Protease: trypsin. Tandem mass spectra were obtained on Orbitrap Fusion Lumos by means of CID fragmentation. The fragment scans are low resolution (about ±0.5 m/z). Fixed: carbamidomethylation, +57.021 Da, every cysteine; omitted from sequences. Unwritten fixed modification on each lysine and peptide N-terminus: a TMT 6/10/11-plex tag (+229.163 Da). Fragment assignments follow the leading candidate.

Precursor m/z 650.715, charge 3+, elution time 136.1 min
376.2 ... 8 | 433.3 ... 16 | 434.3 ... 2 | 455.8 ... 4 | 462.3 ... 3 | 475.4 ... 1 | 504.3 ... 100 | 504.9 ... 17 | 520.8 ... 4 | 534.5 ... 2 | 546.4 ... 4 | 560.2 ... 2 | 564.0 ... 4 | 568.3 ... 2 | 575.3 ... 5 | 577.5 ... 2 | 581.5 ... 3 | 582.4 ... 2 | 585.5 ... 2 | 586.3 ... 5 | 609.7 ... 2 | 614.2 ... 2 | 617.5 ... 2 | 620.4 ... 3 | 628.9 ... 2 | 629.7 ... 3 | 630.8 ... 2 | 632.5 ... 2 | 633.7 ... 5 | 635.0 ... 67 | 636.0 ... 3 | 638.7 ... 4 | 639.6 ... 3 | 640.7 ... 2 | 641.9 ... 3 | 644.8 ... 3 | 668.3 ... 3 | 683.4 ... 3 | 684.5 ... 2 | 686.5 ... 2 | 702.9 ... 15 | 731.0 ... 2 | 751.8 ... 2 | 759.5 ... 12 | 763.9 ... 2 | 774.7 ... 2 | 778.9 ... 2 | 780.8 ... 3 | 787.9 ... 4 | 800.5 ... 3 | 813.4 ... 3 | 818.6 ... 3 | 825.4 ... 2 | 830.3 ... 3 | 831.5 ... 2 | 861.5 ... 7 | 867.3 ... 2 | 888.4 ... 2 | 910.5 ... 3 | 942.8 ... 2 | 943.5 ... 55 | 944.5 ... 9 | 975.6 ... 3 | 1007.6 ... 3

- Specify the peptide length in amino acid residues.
  Its length is 14 residues.

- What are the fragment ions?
  376.2 = y1 +K; 433.3 = y2 +G; 546.4 = y3 +L; 910.5 = y7; 455.8 = y7++; 1007.6 = y8 +P; 504.3 = y8++; 586.3 = b3 +INE; 830.3 = b5 +DE; 943.5 = b6 +I; 520.8 = b7++ +P; 702.9 = b11++; 759.5 = b12++ +L; 787.9 = b13++ +G; 434.3 = y2 iso1; 831.5 = b5 iso1; 944.5 = b6 iso1

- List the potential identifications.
  INEDEIPPPVALGK (confidence 99%)

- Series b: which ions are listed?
  b3, b5, b6, b7, b11, b12 and b13.

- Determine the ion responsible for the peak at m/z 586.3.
  The m/z 586.3 peak is b3, meaning the first 3 residues (INE), charge 1+.

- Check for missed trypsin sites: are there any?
  The peptide contains none.

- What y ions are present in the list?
  y1, y2, y3, y7 and y8.